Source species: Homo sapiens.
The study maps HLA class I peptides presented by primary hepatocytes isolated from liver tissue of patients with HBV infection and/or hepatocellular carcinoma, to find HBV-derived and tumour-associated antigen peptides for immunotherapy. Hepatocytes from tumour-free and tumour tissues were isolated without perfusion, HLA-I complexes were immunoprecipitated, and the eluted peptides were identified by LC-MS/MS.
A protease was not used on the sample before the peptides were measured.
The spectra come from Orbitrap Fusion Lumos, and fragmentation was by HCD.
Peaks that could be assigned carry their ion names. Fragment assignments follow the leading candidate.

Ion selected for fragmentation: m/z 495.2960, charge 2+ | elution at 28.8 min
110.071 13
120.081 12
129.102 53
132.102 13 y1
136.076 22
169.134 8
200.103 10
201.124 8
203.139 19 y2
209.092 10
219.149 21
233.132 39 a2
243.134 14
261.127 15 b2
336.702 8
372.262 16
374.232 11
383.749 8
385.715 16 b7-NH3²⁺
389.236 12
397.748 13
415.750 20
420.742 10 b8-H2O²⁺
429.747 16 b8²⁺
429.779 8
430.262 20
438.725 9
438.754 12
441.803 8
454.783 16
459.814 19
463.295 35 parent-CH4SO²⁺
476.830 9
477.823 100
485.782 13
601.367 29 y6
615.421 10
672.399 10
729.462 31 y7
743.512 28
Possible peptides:
#1 M(+15.99)LKAKAQAL - 95%
Modified residues: oxidation on M1
Calculated monoisotopic mass: 988.5739 Da
Explained intensity: 30%
Bonds covered: 4 of 8
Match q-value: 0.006
Protein match: Ragulator complex protein LAMTOR2 (LAMTOR2, Q9Y2Q5)
Position in protein: 103-111
Organism: Homo sapiens
Precursor neutral mass: 988.577 Da
Residues whose order the peaks leave open: M1-L2, A4-Q7